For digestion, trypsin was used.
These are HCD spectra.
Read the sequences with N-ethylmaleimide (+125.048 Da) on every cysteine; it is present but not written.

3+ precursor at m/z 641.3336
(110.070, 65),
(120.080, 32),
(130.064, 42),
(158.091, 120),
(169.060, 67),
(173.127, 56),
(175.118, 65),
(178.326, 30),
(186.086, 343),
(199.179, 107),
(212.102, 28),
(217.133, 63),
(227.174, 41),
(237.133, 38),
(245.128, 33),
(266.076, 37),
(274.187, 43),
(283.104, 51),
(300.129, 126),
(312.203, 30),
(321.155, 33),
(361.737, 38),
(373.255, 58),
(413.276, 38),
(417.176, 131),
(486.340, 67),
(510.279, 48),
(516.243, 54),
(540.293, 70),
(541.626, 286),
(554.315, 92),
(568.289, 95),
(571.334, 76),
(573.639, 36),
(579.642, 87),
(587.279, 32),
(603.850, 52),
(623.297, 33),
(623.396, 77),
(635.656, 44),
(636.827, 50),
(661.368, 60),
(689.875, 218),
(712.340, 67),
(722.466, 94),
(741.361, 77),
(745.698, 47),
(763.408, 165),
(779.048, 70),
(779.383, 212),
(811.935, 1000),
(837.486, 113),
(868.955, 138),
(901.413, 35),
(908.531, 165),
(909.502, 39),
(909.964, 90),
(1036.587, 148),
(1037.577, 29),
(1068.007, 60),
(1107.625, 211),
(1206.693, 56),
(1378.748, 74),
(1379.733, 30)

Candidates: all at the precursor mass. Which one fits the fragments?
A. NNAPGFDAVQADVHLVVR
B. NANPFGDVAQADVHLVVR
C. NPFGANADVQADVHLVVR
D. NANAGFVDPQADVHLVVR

B = NANPFGDVAQADVHLVVR. b and y ions that find a matching peak: 17 for A, 23 for B, 13 for C and 15 for D.

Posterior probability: 99%
Fragment ions:
immonium H	110.070
immonium F	120.080
a2	158.091
b2-NH3	169.060
y1	175.118
b2	186.086
internal-NP	212.102
internal-PF-CO	217.133
internal-VH	237.133
internal-PF	245.128
y2	274.187
b3-NH3	283.104
b3	300.129
y5^2	312.203
y6^2	361.737
y3	373.255
internal-PFGD	417.176
y4	486.340
y9-NH3^2	510.279
internal-PFGDV	516.243
y15^3	541.626
y10^2	554.315
y16^3	579.642
internal-PFGDVA	587.279
y11^2	603.850
y5	623.396
precursor-NH3^3	635.656
y12^2	661.368
y13^2	689.875
y6	722.466
y14^2	763.408
y15^2	811.935
y7	837.486
y16^2	868.955
y8	908.531
y9	1036.587
y10	1107.625
y11	1206.693
y13	1378.748